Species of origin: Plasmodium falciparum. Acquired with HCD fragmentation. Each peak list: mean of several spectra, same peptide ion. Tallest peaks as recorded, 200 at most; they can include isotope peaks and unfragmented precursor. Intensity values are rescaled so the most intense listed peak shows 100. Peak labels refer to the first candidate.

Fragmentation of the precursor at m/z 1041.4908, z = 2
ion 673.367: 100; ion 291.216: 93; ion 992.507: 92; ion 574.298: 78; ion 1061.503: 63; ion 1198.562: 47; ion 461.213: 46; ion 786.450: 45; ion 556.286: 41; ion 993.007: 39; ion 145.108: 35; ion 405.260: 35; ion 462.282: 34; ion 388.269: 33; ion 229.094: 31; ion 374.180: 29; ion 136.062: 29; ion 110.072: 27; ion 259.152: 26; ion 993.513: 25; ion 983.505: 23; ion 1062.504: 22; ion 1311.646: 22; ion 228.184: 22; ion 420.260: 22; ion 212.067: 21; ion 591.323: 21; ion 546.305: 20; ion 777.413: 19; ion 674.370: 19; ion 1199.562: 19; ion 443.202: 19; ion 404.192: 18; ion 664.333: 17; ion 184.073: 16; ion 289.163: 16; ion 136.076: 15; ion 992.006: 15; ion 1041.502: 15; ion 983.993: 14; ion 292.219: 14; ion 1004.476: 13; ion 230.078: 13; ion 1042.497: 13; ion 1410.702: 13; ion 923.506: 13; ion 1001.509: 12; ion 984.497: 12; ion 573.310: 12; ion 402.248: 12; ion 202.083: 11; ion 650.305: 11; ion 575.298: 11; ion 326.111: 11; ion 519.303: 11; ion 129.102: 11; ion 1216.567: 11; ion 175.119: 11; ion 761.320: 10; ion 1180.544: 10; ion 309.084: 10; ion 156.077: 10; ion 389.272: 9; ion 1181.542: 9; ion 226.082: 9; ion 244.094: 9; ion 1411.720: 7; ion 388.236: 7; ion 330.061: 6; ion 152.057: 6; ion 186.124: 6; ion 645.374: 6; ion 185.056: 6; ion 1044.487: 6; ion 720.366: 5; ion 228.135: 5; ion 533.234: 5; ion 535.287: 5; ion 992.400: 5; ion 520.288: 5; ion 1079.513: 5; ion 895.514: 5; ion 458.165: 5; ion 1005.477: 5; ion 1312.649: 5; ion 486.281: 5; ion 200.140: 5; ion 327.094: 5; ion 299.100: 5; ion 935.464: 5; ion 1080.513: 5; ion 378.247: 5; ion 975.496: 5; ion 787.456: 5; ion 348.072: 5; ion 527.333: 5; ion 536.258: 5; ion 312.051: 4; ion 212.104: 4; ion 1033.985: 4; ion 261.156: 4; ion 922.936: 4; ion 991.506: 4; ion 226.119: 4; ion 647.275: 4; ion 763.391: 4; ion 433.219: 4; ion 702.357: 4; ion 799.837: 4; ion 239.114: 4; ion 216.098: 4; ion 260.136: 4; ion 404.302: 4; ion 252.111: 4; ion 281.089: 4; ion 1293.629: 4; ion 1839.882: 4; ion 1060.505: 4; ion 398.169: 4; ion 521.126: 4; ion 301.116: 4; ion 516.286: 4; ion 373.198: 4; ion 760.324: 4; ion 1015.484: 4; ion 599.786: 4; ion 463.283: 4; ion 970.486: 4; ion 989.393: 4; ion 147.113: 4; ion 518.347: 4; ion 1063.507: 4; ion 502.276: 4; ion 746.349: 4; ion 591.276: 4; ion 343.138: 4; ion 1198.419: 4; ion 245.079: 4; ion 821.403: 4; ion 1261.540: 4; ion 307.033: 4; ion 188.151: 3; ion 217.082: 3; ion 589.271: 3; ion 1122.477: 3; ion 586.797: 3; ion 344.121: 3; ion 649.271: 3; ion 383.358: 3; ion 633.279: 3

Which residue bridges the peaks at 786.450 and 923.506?
Gap: 137.056 | Match: histidine (H) | Residue mass: 137.059

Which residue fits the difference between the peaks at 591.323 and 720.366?
For a gap of 129.043, the match is glutamate (E), with residue mass 129.043.

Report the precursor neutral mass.
From (m/z − 1.00728) × 2 we get 2080.967 Da.

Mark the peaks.
291.216 is y1 +K(+144.10); 405.260 is y2 +N; 462.282 is y3 +G; 591.323 is y4 +E; 720.366 is y5 +E; 935.464 is y7 +NT; 259.152 is b1 +(+144.10)-N; 374.180 is b2 +D; 461.213 is b3 +S; 574.298 is b4 +I; 673.367 is b5 +V; 786.450 is b6 +L; 923.506 is b7 +H; 388.236 is y2-NH3; 573.310 is y4-H2O; 702.357 is y5-H2O; 1004.476 is y8-H3PO4; 1061.503 is y9-H3PO4; 1198.562 is y10-H3PO4; 599.786 is y10-H3PO4²⁺; 1311.646 is y11-H3PO4; 1410.702 is y12-H3PO4; 443.202 is b3-H2O; 556.286 is b4-H2O; 433.219 is a3; 546.305 is a4; 645.374 is a5; 895.514 is a7; 992.507 is precursor-H3PO4²⁺; 1041.502 is precursor²⁺; 216.098 is internal-NT; 301.116 is internal-EGN; 110.072 is immonium H; 145.108 is cleaved tag; 292.219 is y1+i; 463.283 is y3+i; 575.298 is b4+i; 674.370 is b5+i; 787.456 is b6+i; 993.007 is precursor-H3PO4²⁺+i; 993.513 is precursor-H3PO4²⁺+2i; 1005.477 is y8-H3PO4+i; 1062.504 is y9-H3PO4+i; 1063.507 is y9-H3PO4+2i; 1199.562 is y10-H3PO4+i; 1312.649 is y11-H3PO4+i; 1411.720 is y12-H3PO4+i

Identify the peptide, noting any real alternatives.
  (+144.10)-NDSIVLHGS(+79.97)NTEEGNK(+144.10)	0.90
  (+144.10)-NDSIVLHGSNT(+79.97)EEGNK(+144.10)	0.05

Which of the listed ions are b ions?
b1, b2, b3, b4, b5, b6 and b7.

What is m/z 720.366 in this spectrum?
The ion observed at m/z 720.366 is y5. It represents the last 5 residues (EEGNK), charge 1+.

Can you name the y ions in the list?
y1, y2, y3, y4, y5 and y7.